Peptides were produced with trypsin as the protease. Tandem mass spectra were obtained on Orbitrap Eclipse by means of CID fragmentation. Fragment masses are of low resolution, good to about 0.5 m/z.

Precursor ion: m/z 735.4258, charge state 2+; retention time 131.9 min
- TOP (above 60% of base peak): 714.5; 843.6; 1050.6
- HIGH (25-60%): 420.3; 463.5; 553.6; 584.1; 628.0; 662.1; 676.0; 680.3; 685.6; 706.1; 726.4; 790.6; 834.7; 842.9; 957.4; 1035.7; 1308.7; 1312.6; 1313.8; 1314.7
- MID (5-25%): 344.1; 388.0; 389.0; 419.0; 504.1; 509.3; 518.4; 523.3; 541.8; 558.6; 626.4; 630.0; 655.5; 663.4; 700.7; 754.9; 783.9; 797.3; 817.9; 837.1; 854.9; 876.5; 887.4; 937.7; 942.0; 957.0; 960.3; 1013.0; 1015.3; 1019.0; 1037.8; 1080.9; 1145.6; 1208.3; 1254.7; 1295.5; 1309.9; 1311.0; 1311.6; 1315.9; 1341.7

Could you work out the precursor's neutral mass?
First m/z − 1.00728, then × 2: 1468.837 Da.

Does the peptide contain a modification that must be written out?
Yes, specifically a TMTpro tag on the N-terminus.

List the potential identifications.
(tmtpro)-DIFGGLAGFLR
Match probability: 0.95

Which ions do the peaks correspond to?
{"420.3": "b1", "680.3": "b3", "726.4": "p-H2O 2+", "790.6": "y8", "937.7": "y9", "1035.7": "b8", "1050.6": "y10"}

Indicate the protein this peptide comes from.
Large neutral amino acids transporter small subunit 2 (Slc7a8, Q9QXW9), residues 111 to 121.

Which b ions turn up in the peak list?
b1, b3 and b8.